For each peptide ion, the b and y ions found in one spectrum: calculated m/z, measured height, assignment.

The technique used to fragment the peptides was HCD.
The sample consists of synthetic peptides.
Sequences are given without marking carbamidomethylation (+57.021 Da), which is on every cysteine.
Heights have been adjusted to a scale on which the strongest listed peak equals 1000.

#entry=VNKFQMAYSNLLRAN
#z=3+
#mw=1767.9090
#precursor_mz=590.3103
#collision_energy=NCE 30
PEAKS
mz 1021.543 abund 90 y9
mz 982.482 abund 80 b8
mz 950.505 abund 480 y8
mz 835.428 abund 170 y14++
mz 819.418 abund 370 b7
mz 787.442 abund 840 y7
mz 748.381 abund 130 b6
mz 700.410 abund 630 y6
mz 617.341 abund 170 b5
mz 586.367 abund 480 y5
mz 489.282 abund 50 b4
mz 473.283 abund 1000 y4
mz 410.213 abund 80 b7++
mz 374.694 abund 80 b6++
mz 360.199 abund 340 y3
mz 342.214 abund 80 b3
mz 293.687 abund 50 y5++
mz 214.119 abund 140 b2
mz 133.061 abund 290 y1

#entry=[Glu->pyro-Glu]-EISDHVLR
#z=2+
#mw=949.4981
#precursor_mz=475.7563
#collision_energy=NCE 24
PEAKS
mz 776.394 abund 210 b7
mz 726.389 abund 220 y6
mz 663.310 abund 340 b6
mz 639.357 abund 140 y5
mz 564.241 abund 540 b5
mz 524.330 abund 460 y4
mz 427.182 abund 30 b4
mz 420.240 abund 50 y7++
mz 387.271 abund 690 y3
mz 363.698 abund 1000 y6++
mz 320.182 abund 280 y5++
mz 312.155 abund 100 b3
mz 288.203 abund 810 y2
mz 262.669 abund 660 y4++
mz 225.123 abund 120 b2
mz 175.119 abund 550 y1

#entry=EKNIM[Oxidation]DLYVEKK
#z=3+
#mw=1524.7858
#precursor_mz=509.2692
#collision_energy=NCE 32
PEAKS
mz 1041.529 abund 40 y8
mz 1023.482 abund 30 b8
mz 894.493 abund 160 y7
mz 860.418 abund 60 b7
mz 779.466 abund 100 y6
mz 747.334 abund 340 b6
mz 698.879 abund 50 y11++
mz 690.347 abund 20 b11++
mz 666.382 abund 1000 y5
mz 634.831 abund 80 y10++
mz 632.307 abund 30 b5
mz 577.810 abund 60 y9++
mz 521.268 abund 90 y8++
mz 503.319 abund 620 y4
mz 485.272 abund 30 b4
mz 447.750 abund 30 y7++
mz 404.250 abund 270 y3
mz 390.237 abund 140 y6++
mz 374.171 abund 30 b6++
mz 372.188 abund 50 b3
mz 333.695 abund 180 y5++
mz 275.208 abund 460 y2
mz 258.145 abund 140 b2
mz 252.163 abund 70 y4++
mz 147.113 abund 150 y1
mz 138.108 abund 20 y2++

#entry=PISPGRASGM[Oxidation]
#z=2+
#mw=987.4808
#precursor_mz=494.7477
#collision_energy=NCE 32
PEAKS
mz 891.435 abund 190 y9
mz 778.351 abund 1000 y8
mz 691.319 abund 480 y7
mz 594.266 abund 70 y6
mz 389.679 abund 30 y8++
mz 346.163 abund 100 y7++
mz 298.176 abund 220 b3
mz 223.075 abund 10 y2
mz 211.144 abund 340 b2
mz 166.053 abund 60 y1

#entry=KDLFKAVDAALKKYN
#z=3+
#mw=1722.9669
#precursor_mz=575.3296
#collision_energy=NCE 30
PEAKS
mz 1172.667 abund 77 b11
mz 1092.605 abund 77 y10
mz 922.499 abund 308 y8
mz 917.509 abund 231 b8
mz 807.472 abund 308 y7
mz 802.482 abund 77 b7
mz 798.443 abund 1000 y14++
mz 796.464 abund 154 b14++
mz 740.930 abund 539 y13++
mz 736.435 abund 308 y6
mz 714.932 abund 154 b13++
mz 703.414 abund 154 b6
mz 684.388 abund 308 y12++
mz 665.398 abund 461 y5
mz 650.885 abund 231 b12++
mz 632.377 abund 154 b5
mz 610.854 abund 385 y11++
mz 552.314 abund 461 y4
mz 546.806 abund 154 y10++
mz 530.295 abund 154 b10++
mz 511.287 abund 154 y9++
mz 504.282 abund 231 b4
mz 494.777 abund 154 b9++
mz 461.753 abund 231 y8++
mz 459.258 abund 308 b8++
mz 424.219 abund 385 y3
mz 404.240 abund 769 y7++
mz 401.745 abund 154 b7++
mz 368.721 abund 154 y6++
mz 357.213 abund 154 b3
mz 333.203 abund 154 y5++
mz 296.124 abund 308 y2
mz 244.129 abund 231 b2
mz 133.061 abund 461 y1

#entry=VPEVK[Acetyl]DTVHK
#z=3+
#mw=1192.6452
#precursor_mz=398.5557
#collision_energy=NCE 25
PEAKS
mz 997.531 abund 20 y8
mz 868.489 abund 80 y7
mz 811.420 abund 20 b7
mz 769.420 abund 50 y6
mz 710.372 abund 10 b6
mz 599.315 abund 70 y5
mz 547.796 abund 1000 y9++
mz 499.269 abund 70 y8++
mz 484.288 abund 40 y4
mz 455.748 abund 10 b8++
mz 434.748 abund 60 y7++
mz 385.214 abund 30 y6++
mz 383.240 abund 30 y3
mz 326.171 abund 40 b3
mz 284.172 abund 60 y2
mz 242.648 abund 60 y4++
mz 197.128 abund 20 b2
mz 147.113 abund 40 y1

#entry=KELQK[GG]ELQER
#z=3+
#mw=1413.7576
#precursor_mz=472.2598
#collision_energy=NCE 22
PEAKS
mz 983.552 abund 40 b7
mz 870.468 abund 130 b6
mz 741.425 abund 70 b5
mz 674.347 abund 570 y5
mz 643.839 abund 180 y9++
mz 620.830 abund 50 b9++
mz 579.317 abund 150 y8++
mz 556.309 abund 140 b8++
mz 545.304 abund 980 y4
mz 522.775 abund 110 y7++
mz 499.287 abund 330 b4
mz 492.280 abund 400 b7++
mz 458.746 abund 710 y6++
mz 435.738 abund 410 b6++
mz 432.220 abund 1000 y3
mz 371.229 abund 360 b3
mz 304.162 abund 250 y2
mz 273.156 abund 130 y4++
mz 258.145 abund 60 b2
mz 216.614 abund 30 y3++
mz 175.119 abund 100 y1

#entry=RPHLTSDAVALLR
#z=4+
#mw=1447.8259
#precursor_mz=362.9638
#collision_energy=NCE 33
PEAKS
mz 878.448 abund 170 b8
mz 807.411 abund 600 b7
mz 605.352 abund 40 b5
mz 504.304 abund 130 b4
mz 472.324 abund 1000 y4
mz 439.728 abund 160 b8++
mz 404.209 abund 910 b7++
mz 401.287 abund 480 y3
mz 391.220 abund 250 b3
mz 346.696 abund 40 b6++
mz 303.180 abund 100 b5++
mz 288.203 abund 440 y2
mz 254.161 abund 550 b2
mz 252.656 abund 60 b4++
mz 201.147 abund 20 y3++
mz 196.114 abund 30 b3++
mz 175.119 abund 460 y1